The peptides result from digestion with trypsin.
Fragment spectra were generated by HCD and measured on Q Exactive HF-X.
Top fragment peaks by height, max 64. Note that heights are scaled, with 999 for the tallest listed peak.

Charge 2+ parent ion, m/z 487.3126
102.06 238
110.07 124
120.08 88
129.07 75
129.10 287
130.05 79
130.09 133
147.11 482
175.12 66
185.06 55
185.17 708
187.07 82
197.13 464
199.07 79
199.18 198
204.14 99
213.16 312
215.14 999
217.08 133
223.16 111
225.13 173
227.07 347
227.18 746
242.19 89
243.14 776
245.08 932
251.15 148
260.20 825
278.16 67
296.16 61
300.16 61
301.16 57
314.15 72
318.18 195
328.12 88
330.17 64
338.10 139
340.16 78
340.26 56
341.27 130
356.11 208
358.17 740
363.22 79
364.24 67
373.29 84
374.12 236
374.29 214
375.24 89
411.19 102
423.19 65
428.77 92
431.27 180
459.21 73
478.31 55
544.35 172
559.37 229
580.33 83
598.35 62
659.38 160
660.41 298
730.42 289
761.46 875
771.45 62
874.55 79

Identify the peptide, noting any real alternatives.
VLTTALSLR
Reliability: near certain, 99%

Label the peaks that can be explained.
  175.12 y(1)
  185.17 a(2)
  213.16 b(2)
  375.24 y(3)
  428.77 y(8)-H2O++
  478.31 precursor-H2O++
  559.37 y(5)
  660.41 y(6)
  761.46 y(7)
  874.55 y(8)
Probably co-isolated: EIADLLNGK, 2+, precursor 486.78. Ions: y(1) 147.11, y(2) 204.14, b(2) 243.14, y(3) 318.18, y(4) 431.27, y(5) 544.35, y(6) 659.38, y(7) 730.42